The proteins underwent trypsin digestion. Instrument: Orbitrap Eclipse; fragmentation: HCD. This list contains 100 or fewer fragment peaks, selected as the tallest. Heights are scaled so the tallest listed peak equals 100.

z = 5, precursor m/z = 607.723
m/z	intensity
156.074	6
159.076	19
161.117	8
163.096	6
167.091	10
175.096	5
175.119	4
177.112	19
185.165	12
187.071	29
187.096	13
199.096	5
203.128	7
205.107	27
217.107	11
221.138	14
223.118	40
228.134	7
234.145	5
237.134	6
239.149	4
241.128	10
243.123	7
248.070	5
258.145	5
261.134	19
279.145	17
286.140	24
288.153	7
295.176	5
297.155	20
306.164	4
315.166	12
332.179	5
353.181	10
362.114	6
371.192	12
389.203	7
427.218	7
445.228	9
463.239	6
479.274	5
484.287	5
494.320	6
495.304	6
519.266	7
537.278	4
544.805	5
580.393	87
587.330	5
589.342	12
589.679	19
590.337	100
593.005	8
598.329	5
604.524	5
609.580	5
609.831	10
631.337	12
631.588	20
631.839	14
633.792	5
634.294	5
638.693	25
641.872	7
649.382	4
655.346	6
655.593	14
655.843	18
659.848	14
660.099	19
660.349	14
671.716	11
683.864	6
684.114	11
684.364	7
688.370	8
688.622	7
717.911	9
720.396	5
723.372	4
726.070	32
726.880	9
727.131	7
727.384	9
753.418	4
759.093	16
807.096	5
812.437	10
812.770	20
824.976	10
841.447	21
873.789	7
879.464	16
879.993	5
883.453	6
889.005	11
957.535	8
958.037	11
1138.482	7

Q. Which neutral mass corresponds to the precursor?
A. Subtract 1.00728 from the m/z and multiply the result by 5: 3033.579 Da.

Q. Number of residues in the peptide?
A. It contains 27 residues.

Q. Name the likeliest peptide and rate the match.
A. DAVINSC(+57.02)VYVHQTLHQANARLAKRGGR
Conf.: 0.99
Next best: none found

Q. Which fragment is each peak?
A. 159.076 = a2; 175.119 = y1; 187.071 = b2; 258.145 = a3; 286.140 = b3; 297.155 = internal INS-H2O; 315.166 = internal INS; 362.114 = internal NSC(+57.02); 593.005 = y16 3+; 638.693 = y17 3+; 649.382 = y12 2+; 671.716 = y18 3+; 717.911 = y13 2+; 726.070 = y19 3+; 759.093 = y20 3+; 812.437 = y21 3+; 812.770 = y21 3+ isotope; 824.976 = y15 2+; 841.447 = y22 3+; 879.464 = y23 3+; 879.993 = y16-H2O 2+; 889.005 = y16 2+; 957.535 = y17 2+; 958.037 = y17 2+ isotope